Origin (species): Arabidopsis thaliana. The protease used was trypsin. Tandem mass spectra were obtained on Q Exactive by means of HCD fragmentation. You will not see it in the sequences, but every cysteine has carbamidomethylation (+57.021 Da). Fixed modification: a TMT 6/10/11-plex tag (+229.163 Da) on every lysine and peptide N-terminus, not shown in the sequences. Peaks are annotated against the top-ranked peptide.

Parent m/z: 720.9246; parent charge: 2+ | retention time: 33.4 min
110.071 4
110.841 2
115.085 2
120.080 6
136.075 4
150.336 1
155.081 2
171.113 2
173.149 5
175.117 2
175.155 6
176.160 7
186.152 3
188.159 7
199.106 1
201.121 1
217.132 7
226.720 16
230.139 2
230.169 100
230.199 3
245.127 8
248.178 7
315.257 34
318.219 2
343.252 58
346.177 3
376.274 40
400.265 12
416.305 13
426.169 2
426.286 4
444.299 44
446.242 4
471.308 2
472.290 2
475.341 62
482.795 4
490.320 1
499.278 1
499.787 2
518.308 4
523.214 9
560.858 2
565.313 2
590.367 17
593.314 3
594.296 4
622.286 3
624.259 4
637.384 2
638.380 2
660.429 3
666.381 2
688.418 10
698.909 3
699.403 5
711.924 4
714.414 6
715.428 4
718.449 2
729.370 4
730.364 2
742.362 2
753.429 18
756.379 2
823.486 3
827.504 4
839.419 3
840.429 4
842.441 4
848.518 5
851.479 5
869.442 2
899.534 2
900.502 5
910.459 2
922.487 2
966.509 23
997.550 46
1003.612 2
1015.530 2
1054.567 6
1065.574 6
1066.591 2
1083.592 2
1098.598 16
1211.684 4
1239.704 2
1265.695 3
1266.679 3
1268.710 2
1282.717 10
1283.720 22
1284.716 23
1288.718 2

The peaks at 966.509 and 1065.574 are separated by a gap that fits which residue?
Measured gap 99.065 versus residue mass 99.068: a match to valine (V).

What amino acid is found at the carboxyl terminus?
The residue is lysine (K).

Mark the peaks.
376.274 (y1 +K) | 475.341 (y2 +V) | 590.367 (y3 +D) | 753.429 (y4 +Y) | 900.502 (y5 +F) | 997.550 (y6 +P) | 499.278 (y6(2+)) | 1098.598 (y7 +T) | 343.252 (b1 +L) | 444.299 (b2 +T) | 688.418 (b4 +PF) | 851.479 (b5 +Y) | 966.509 (b6 +D) | 1065.574 (b7 +V) | 426.286 (b2-18) | 315.257 (a1) | 416.305 (a2) | 660.429 (a4) | 823.486 (a5) | 711.924 (precursor-18(2+)) | 171.113 (int. TP-28) | 199.106 (int. TP) | 217.132 (int. PF-28) | 245.127 (int. PF) | 346.177 (int. TPF) | 426.169 (int. FYD) | 523.214 (int. PFYD) | 622.286 (int. PFYDV) | 120.080 (F immonium) | 136.075 (Y immonium) | 230.169 (cleaved tag) | 499.787 (y6(2+) M+1) | 1066.591 (b7 M+1)

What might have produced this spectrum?
LTPFYDVK
Probability correct: 0.99
Other candidates: none close

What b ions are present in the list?
b1, b2, b4, b5, b6 and b7.

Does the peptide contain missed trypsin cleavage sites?
No missed sites.

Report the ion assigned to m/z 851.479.
m/z 851.479 is b5: the first 5 residues (LTPFY), charge 1+.